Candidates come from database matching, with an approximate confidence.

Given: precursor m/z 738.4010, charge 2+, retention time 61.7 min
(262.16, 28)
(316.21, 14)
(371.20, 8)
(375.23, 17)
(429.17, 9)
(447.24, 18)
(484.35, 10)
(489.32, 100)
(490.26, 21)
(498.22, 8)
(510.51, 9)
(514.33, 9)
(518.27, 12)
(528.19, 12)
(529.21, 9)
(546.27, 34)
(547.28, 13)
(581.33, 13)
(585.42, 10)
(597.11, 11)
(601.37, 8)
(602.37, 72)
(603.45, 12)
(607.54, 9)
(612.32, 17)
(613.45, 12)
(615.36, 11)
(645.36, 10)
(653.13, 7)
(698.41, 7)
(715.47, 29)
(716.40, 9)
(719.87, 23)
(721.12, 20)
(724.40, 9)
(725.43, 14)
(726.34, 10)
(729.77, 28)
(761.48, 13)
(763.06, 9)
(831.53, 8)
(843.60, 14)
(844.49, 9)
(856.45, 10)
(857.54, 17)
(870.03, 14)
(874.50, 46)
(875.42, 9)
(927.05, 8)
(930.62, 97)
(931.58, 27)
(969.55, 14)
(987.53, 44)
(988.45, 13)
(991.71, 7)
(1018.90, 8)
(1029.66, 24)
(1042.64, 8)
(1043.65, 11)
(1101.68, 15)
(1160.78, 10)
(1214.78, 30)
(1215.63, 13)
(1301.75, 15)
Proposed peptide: VSEMVSQIINLSR
Match probability: 99%
Modifications: none; Chemical formula: C62H110N18O21S; Calculated mass: 1474.7814 Da; Error: +4.1 ppm; Bond coverage: 11 of 12; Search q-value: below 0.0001; Protein: Sensor-like histidine kinase SenX3 (H641_04638, U1GFL4); Taxon: Cutibacterium granulosum; Stretches of unproven order: V1-S2
Peak identities: y2 262.16, b3 316.21, y3 375.23, b4-H2O 429.17, b4 447.24, y4 489.32, y4 isotope 490.26, a5 518.27, b5 546.27, b5 isotope 547.28, y5-NH3 585.42, y5 602.37, y5 isotope 603.45, b6-H2O 615.36, y11 2+ 645.36, y6-NH3 698.41, y6 715.47, y6 isotope 716.40, b7 761.48, y7 843.60, y7 isotope 844.49, b8-H2O 856.45, b8-NH3 857.54, b8 874.50, b8 isotope 875.42, y8 930.62, y8 isotope 931.58, b9-H2O 969.55, b9 987.53, b9 isotope 988.45, y9 1029.66, b10 1101.68, y10 1160.78, b11 1214.78, b11 isotope 1215.63, b12 1301.75

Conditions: Sample from Cutibacterium granulosum DSM 20700. Digest: trypsin. How were the spectra acquired? On Orbitrap Fusion Lumos, using CID. MS2 resolution: low (0.5 m/z tolerance).